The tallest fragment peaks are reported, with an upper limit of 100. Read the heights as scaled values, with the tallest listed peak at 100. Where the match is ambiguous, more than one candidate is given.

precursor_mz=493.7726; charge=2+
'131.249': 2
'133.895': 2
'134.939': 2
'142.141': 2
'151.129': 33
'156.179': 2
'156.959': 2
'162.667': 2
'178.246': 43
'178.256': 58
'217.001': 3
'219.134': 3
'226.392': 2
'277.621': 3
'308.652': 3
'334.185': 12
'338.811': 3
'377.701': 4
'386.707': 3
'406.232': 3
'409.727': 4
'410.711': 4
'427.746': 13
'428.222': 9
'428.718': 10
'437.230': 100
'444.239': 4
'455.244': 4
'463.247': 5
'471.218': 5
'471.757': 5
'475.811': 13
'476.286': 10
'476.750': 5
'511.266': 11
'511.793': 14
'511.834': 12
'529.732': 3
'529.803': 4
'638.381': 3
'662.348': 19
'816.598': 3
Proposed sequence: RPAADTRSI
Reliability: highly likely
Modified residues: none
Chemical formula: C40H71N15O14
Theoretical neutral mass: 985.5305 Da
Mass error: +0.2 ppm
Bonds covered: 4 of 8
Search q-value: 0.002
Protein match: Rho GTPase-activating protein 23 (ARHGAP23, Q9P227)
Organism: Homo sapiens
Measured neutral mass: 985.531 Da
Order not shown by the fragments: R1-A3, A4-D5, T6-R7
Assigned peaks: 219.134 is y2 | 476.286 is y4 | 662.348 is y6 | 511.266 is b5 | 428.222 is b8^2+

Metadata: Sample from Homo sapiens. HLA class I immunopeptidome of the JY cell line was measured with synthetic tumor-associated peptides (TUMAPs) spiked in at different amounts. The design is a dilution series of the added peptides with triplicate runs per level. The sample: strain: JY cell line. These are peptides measured without any protease digest. The method of fragmentation was CID.